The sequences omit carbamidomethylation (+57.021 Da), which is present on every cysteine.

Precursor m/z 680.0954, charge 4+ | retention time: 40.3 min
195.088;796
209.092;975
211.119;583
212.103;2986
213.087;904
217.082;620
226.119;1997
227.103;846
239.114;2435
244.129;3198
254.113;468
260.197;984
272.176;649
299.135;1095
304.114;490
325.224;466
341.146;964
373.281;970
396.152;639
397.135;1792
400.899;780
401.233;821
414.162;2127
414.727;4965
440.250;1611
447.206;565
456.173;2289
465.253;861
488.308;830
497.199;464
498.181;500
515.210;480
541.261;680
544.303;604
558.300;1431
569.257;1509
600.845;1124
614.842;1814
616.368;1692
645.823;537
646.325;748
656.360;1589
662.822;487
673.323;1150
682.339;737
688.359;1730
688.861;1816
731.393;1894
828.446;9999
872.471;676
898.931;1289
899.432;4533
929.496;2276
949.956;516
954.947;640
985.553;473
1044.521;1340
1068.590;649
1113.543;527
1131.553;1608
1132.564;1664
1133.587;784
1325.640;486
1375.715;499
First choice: KDPVKLTM(+15.99)WIM(+15.99)PNSDTPDQDLLK (high, 99%)
Monoisotopic mass: 2716.3452 Da; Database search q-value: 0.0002; Source protein: Extracellular solute-binding protein family 1 (Cthe_1020, A3DE73); Location: 47-69; Organism: Acetivibrio thermocellus; Order not fixed by the main ion series: K1-D2, P3-V4, K5-W9, P12-N13, D15-T16, L22-K23
Matched peaks: internal PN = 212.103; internal DP = 213.087; internal DT = 217.082; b2-H2O = 226.119; b2-NH3 = 227.103; b2 = 244.129; y2 = 260.197; internal PNS = 299.135; internal SDT = 304.114; internal PVK = 325.224; internal PDQ = 341.146; y3 = 373.281; internal PNSD = 414.162; y7 2+ = 414.727; b4 = 440.250; internal M(+15.99)WI = 447.206; internal PDQD = 456.173; y4 = 488.308; internal PNSDT = 515.210; b9 2+ = 558.300; internal PDQDL = 569.257; b10 2+ = 614.842; y5 = 616.368; y12-H2O 2+ = 662.822; internal PDQDLL = 682.339; b11 2+ = 688.359; b11 2+ 13C = 688.861; y6 = 731.393; y7 = 828.446; y9 = 1044.521; y10-H2O = 1113.543; y10 = 1131.553; y10 13C = 1132.564; b11 = 1375.715

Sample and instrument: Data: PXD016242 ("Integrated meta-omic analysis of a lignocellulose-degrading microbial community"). Experimental condition: organism: SEM1b microbial consortium (Ruminiclostridium thermocellum, Coprothermobacter proteolyticus, Methanothermobacter thermautotrophicus and others); material: cells from culture; medium: spruce cellulose medium; time: 23 h. Digestion: trypsin. Fragmentation: HCD; instrument: Q Exactive.